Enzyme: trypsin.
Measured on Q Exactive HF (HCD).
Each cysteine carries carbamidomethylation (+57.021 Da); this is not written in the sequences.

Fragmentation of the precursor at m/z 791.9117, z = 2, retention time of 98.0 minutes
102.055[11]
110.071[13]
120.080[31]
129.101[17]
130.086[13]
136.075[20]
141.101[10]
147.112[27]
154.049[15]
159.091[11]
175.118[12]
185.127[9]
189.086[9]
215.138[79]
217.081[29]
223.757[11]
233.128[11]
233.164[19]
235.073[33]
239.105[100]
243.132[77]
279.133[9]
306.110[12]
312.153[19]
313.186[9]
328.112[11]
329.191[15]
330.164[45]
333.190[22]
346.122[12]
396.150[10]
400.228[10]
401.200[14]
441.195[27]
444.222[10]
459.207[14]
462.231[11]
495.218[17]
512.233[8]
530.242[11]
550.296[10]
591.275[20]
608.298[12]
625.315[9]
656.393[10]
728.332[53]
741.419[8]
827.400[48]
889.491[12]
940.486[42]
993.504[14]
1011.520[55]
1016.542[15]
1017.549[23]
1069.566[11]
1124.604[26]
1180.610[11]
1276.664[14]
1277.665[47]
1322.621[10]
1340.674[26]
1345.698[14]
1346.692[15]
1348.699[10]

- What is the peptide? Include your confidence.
  #1 LESELAIVHEEWK | 99%

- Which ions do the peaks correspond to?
  215.14: a2; 243.13: b2; 1011.52: y8; 728.33: y5; 827.40: y6; 330.16: b3; 940.49: y7; 217.08: int ES; 441.20: b4-18; 147.11: y1; 1340.67: y11; 1124.60: y9; 333.19: y2; 591.28: y4; 312.15: b3-18; 495.22: int VHEE; 129.10: y1-18; 401.20: int SELA; 459.21: b4; 993.50: y8-18; 130.09: y1-17; 110.07: Imm-H; 346.12: int ESE; 462.23: y3; 328.11: int ESE-18; 102.06: Imm-E; 159.09: Imm-W; 444.22: y3-18; 396.15: int HEE; 189.09: int ES-28; 625.32: b6-18; 185.13: int LA

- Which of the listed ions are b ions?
  b2, b3 and b4.